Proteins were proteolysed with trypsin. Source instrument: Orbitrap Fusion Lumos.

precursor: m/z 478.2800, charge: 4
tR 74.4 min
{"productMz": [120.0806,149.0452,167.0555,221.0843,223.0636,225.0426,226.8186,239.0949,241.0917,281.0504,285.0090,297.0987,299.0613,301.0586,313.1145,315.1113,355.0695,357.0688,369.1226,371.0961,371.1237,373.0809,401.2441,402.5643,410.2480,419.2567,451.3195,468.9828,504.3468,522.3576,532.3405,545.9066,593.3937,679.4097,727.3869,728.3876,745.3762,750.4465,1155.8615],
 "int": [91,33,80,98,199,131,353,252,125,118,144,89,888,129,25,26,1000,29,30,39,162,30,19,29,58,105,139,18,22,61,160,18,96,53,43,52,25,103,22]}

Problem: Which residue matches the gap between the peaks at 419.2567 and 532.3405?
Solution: The gap is 113.0838, which matches leucine or isoleucine (L/I), residue mass 113.0841.

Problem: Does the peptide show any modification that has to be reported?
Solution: Yes - a TMTpro tag on the N-terminus and a TMTpro tag on K13.

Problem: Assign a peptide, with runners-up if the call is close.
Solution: (tmtpro)-NIFAIGGNPEAAK(tmtpro), 0.99

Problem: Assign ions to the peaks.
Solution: F immonium at 120.08; y(5)-H2O^2 at 401.24; y(5)^2 at 410.25; b(1) at 419.26; y(1) at 451.32; a(2) at 504.35; y(2) at 522.36; b(2) at 532.34; y(3) at 593.39; b(3) at 679.41; b(4) at 750.45

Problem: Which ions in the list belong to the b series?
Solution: b1, b2, b3 and b4.

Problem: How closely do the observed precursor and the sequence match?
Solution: Calc. m/z 478.2802, error -0.5 ppm.

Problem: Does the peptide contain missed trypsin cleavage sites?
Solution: None.